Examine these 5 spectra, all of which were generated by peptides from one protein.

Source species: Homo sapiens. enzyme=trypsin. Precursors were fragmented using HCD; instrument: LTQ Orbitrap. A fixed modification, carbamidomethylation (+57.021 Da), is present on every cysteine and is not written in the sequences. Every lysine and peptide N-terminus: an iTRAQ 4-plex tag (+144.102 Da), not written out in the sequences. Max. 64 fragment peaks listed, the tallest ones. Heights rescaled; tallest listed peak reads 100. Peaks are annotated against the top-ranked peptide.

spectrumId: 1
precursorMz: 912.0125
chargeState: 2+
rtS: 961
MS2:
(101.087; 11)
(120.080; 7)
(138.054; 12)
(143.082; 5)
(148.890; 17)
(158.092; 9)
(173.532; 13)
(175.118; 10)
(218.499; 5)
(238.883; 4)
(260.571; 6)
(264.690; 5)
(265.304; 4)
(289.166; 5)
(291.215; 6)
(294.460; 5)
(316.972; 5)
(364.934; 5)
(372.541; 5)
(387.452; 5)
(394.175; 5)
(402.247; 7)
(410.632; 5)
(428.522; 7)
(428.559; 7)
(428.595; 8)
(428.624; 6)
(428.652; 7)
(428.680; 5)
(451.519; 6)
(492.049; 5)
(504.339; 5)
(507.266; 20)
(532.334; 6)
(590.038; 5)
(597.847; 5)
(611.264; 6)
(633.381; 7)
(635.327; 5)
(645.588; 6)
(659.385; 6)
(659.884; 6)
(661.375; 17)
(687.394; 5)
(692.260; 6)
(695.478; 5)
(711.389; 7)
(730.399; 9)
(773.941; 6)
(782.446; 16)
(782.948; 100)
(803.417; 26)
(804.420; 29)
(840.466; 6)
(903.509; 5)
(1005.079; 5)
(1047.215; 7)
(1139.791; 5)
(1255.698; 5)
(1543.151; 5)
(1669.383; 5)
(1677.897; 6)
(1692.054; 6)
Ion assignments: y7 at 803.417; y4 at 507.266; b3 at 661.375; y11++ at 782.446; y1 at 175.118; b4-H2O at 730.399; y1-NH3 at 158.092; a3 at 633.381; Imm-F at 120.080; y11-NH3++ at 773.941; b2 at 532.334; b9++ at 687.394; a2 at 504.339; y5 at 635.327
Best hit: DKESKPAQGQFR
Match probability: 99%
Not ruled out: nothing close

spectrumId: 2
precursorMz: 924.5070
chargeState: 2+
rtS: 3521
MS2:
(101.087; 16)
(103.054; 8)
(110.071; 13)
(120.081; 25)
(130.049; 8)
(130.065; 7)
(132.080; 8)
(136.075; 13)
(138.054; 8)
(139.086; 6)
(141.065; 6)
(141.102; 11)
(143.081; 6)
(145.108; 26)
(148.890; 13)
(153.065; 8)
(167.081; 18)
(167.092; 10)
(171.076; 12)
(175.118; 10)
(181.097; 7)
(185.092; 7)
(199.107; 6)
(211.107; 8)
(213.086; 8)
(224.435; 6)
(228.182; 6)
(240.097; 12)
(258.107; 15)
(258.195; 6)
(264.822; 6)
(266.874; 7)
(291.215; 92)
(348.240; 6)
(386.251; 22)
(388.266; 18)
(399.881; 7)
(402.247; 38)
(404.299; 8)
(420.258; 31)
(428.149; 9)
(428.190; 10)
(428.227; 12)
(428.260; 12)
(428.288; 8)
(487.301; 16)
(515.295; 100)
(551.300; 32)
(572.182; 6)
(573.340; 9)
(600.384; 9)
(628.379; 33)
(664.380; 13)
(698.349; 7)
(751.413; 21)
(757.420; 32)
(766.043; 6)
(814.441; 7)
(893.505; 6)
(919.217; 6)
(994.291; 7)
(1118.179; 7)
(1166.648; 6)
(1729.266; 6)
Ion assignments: b3 at 515.295; y1 at 291.215; y2-H2O at 402.247; b4 at 628.379; y3 at 551.300; b5 at 757.420; y2 at 420.258; whole tag at 145.108; b2 at 386.251; y5 at 751.413; internal PS-H2O at 167.081; a3 at 487.301; internal QE at 258.107; y4 at 664.380; internal QE-H2O at 240.097; a4 at 600.384; b6 at 814.441; internal PS at 185.092; b1 at 258.195
Best hit: LQEIEGPSVSIMEK
Match probability: 99%
Not ruled out: nothing close

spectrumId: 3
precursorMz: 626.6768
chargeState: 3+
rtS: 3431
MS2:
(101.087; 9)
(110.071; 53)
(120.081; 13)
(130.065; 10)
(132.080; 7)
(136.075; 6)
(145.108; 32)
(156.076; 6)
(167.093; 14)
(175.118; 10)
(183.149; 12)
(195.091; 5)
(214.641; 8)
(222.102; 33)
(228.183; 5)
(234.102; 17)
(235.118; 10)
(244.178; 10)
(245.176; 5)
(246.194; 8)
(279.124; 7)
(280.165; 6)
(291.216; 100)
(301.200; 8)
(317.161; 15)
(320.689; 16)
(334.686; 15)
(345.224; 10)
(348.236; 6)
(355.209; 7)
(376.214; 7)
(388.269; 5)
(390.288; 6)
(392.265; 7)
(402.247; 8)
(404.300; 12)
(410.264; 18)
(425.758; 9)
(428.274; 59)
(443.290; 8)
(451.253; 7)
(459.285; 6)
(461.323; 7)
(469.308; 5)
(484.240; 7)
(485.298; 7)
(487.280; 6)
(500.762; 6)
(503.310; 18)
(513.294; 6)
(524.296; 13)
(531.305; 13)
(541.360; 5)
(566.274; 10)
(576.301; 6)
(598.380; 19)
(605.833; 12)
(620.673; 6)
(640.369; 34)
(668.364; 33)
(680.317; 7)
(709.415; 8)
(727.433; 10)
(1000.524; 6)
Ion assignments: y1 at 291.216; y2 at 428.274; Imm-H at 110.071; a4 at 640.369; b4 at 668.364; whole tag at 145.108; y4 at 598.380; a3 at 503.310; y2-H2O at 410.264; b4++ at 334.686; b3 at 531.305; y10++ at 605.833; b2 at 345.224; internal HP at 235.118; b1 at 244.178; y2++ at 214.641; y5-H2O at 709.415; internal PLSAD at 484.240; y5-H2O++ at 355.209; prec-H2O+++ at 620.673; y8++ at 500.762; y8 at 1000.524; b3-H2O at 513.294; b9++ at 576.301; y3 at 541.360
Best hit: VTWHPLSADEGLHK
Match probability: 99%
Not ruled out: nothing close

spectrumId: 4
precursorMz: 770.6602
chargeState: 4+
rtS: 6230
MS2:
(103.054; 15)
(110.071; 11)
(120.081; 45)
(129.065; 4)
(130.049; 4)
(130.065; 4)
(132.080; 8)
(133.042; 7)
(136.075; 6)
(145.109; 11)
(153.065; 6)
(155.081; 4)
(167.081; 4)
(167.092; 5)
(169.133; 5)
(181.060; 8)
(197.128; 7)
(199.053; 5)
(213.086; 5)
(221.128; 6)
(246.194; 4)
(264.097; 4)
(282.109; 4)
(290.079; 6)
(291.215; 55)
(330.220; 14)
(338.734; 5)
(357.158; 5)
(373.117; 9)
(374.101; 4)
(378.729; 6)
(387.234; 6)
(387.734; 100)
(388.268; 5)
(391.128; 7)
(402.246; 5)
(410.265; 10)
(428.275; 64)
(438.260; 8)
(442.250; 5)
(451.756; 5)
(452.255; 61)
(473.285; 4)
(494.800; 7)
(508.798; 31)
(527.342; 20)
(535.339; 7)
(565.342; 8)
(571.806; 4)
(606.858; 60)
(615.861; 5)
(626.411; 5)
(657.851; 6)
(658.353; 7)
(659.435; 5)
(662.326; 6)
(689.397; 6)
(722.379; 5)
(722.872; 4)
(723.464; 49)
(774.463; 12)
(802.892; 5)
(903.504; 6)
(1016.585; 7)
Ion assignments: b4++ at 387.734; y2 at 428.275; b5++ at 452.255; b8-H2O++ at 606.858; y1 at 291.215; y5 at 723.464; Imm-F at 120.081; b6++ at 508.798; y3 at 527.342; b3++ at 330.220; b4 at 774.463; Imm-H at 110.071; whole tag at 145.109; y2-H2O at 410.265; internal CET-H2O at 373.117; b7++ at 565.342; b6 at 1016.585; internal PV at 197.128; Imm-C(cam) at 133.042; internal CET at 391.128; y11++ M+1 at 658.353; b4-H2O++ at 378.729; b9++ at 689.397; b5 at 903.504; y11++ at 657.851; internal CE at 290.079; internal CPV at 357.158; y4 at 626.411; y6++ at 442.250; b3 at 659.435; y12++ at 722.379; b8++ at 615.861; internal PV-CO at 169.133; y9++ at 571.806
Best hit: KIEDELITFVCETASATCPVVHK
Match probability: 99%
Not ruled out: nothing close

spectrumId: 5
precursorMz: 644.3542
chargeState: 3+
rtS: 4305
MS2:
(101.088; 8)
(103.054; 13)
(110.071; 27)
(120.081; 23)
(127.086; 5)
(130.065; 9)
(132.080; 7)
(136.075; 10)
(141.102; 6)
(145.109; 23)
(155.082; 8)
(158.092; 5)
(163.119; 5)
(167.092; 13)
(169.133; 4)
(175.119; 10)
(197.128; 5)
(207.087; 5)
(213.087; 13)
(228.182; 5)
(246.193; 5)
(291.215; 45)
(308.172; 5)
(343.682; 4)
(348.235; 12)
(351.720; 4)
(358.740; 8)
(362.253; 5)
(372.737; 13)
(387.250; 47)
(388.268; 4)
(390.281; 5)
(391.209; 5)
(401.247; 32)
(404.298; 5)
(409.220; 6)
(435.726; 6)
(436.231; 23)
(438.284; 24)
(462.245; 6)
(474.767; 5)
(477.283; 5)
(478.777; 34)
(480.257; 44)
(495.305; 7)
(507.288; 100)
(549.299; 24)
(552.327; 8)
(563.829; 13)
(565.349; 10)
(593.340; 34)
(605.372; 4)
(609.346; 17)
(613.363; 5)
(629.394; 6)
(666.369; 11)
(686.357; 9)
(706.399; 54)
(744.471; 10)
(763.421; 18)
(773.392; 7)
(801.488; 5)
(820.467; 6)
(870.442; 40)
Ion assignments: b3 at 480.257; y8 at 870.442; b4 at 593.340; Imm-H at 110.071; y5 at 549.299; whole tag at 145.109; Imm-Y at 136.075; a4 at 565.349; y1 at 175.119; y6 at 686.357; y7 at 773.392; b2 at 409.220; b6 at 820.467; b3-H2O at 462.245; y8++ at 435.726; b1 at 308.172; b2-H2O at 391.209; y1-NH3 at 158.092; y6++ at 343.682
Best hit: YTAILNQIPSHSSSIR
Match probability: 99%
Not ruled out: nothing close

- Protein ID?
  Collagen alpha-1(XIV) chain (COL14A1, Q05707).